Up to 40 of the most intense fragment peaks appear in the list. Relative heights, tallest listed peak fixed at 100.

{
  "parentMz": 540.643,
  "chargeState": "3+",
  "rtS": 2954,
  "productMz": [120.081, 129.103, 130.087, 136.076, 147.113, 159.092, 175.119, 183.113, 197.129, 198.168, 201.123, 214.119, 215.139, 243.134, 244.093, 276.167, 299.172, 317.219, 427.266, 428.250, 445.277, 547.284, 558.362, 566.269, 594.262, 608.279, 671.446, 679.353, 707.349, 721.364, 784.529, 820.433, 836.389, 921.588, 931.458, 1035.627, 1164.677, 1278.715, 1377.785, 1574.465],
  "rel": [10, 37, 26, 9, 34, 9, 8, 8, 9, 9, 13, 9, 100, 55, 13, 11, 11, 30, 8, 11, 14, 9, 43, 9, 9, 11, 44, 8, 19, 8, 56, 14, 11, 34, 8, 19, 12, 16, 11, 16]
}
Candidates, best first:
1) LEVNENHLILQGLK 0.99
Modifications: none; Monoisotopic mass: 1618.9043 Da; Bond coverage: 11 of 13; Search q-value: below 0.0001
Peak labels: 215.139 a2; 784.529 y7; 243.134 b2; 671.446 y6; 558.362 y5; 129.103 y1-H2O; 921.588 y8; 147.113 y1; 317.219 y3; 130.087 y1-NH3; 1035.627 y9; 1278.715 y11; 445.277 y4; 244.093 int NE; 1164.677 y10; 1377.785 y12; 299.172 int LQG; 428.250 y4-NH3; 836.389 b7; 214.119 int VN; 427.266 y4-H2O; 931.458 b8-H2O

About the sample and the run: The material is from Schistosoma mansoni. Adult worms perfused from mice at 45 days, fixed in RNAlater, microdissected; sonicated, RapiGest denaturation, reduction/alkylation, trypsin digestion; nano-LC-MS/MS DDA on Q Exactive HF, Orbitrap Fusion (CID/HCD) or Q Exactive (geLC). Sample conditions: material: esophageal fragment; time: adult, 45 days after mouse infection. The sample was digested using trypsin.